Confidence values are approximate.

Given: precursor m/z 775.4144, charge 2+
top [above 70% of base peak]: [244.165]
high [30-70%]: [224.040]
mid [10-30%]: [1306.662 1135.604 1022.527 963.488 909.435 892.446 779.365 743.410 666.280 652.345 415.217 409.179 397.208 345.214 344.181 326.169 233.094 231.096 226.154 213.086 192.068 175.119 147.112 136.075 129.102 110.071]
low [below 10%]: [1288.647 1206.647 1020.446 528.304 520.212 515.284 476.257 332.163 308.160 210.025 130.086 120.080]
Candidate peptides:
- ETLALLEQHGVDPK (prob. 0.99)
Formula: C68H112N18O23; Calculated mass: 1548.8148 Da; Precursor error: -0.3 ppm; Share of listed intensity explained: 56%; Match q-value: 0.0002; Measured neutral mass: 1548.814 Da; Residues whose order the peaks leave open: E1-T2, E7-Q8, G10-D12
Peak assignments: 110.071 = immonium H, 129.102 = y1-H2O, 130.086 = y1-NH3, 147.112 = y1, 213.086 = b2-H2O, 226.154 = y2-H2O, 231.096 = b2, 244.165 = y2, 326.169 = b3-H2O, 344.181 = b3, 397.208 = b4-H2O, 409.179 = internal HGVD, 415.217 = b4, 515.284 = y5, 528.304 = b5, 652.345 = y6, 909.435 = y8, 1022.527 = y9, 1135.604 = y10, 1206.647 = y11, 1288.647 = b12-H2O, 1306.662 = b12

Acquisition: The proteins were cleaved with trypsin. The instrument was Q Exactive HF.